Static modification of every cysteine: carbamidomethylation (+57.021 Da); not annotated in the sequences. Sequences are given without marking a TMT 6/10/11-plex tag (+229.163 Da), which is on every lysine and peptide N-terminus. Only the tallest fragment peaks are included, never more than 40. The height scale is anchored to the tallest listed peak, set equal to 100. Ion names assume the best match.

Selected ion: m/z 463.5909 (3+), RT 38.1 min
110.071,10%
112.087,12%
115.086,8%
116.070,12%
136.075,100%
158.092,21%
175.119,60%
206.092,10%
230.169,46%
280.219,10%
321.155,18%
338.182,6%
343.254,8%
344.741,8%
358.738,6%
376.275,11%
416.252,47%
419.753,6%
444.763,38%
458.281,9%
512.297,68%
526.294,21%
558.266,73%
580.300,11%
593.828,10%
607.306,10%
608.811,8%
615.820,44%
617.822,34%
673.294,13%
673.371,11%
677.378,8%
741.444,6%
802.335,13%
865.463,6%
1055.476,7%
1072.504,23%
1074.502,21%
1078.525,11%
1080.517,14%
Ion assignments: y(1) at 175.119, y(2) at 338.182, y(4) at 558.266, y(5) at 673.294, y(6) at 802.335, b(2)^2 at 358.738, b(3)^2 at 416.252, b(4)^2 at 444.763, b(5)^2 at 526.294, y(1)-17 at 158.092, y(2)-17 at 321.155, imm. R-17 at 112.087, imm. Y at 136.075, tag ion at 230.169
What it could be:
* KEDGYYR (confidence 99%)
Mods: only the fixed ones | Theoretical neutral mass: 1387.7502 Da | Matched intensity: 55% | Bonds covered: 6 of 6 | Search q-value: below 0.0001 | Protein match: Very long-chain-fatty-acid--CoA ligase bubblegum (bgm, Q9V3S9) | Location: 189-195 | Species: Drosophila melanogaster | Precursor neutral mass: 1387.751 Da

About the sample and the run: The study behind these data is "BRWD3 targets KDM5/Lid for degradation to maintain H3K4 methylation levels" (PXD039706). Taxon: Drosophila melanogaster. Recorded for this sample: material: embryos; time: 18-24 h after egg laying; extract: anti-HA immunoprecipitation; mixed conditions: BRWD3-HA IP and Oregon-R control IP, 3 replicates each. Cleavage enzyme: trypsin. Instrument: Orbitrap Fusion; fragmentation: HCD.